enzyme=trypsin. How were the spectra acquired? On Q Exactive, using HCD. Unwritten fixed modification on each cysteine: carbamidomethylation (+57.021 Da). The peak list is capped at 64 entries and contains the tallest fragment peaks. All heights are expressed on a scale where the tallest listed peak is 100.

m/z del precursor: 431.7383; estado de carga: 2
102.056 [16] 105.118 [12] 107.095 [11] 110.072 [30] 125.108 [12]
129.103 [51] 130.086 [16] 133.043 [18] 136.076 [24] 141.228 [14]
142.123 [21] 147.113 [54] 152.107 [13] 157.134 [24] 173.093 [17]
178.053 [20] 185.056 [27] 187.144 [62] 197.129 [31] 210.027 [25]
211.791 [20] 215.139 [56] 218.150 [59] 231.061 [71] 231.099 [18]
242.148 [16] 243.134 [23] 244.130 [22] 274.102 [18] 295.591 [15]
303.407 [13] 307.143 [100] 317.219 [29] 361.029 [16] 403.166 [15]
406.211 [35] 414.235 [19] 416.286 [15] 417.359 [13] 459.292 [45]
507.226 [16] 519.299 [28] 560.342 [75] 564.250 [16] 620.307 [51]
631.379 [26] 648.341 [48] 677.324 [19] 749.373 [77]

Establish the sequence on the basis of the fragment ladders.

The neutral mass calculated from the precursor m/z 431.7383 and charge 2+ is 861.462 Da.

y series (read from the C-terminus; start 19.018, water plus a proton):
y1 147.113: +128.095 = K
y2 307.143: +160.030 = C(+57.02)
y3 406.211: +99.068 = V
y4 519.299: +113.088 = L/I
y5 648.341: +129.042 = E
Gap from the last y ion to MH+: 214.13 = a gap, perhaps L/I + T

The steps fix (214.13 Da)ELVCK, where a mass stands for residues that they leave open. Any L could be I.

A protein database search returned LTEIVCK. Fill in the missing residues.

LT weighs 214.132, for the gap of 214.13.
Calculated mass 861.463 Da; observed 861.462 Da.

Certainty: confident
Peak labels: 102.06 is imm E | 129.10 is y1-H2O | 130.09 is y1-NH3 | 133.04 is imm C(cam) | 147.11 is y1 | 187.14 is a2 | 197.13 is b2-H2O | 215.14 is b2 | 307.14 is y2 | 406.21 is y3 | 519.30 is y4 | 648.34 is y5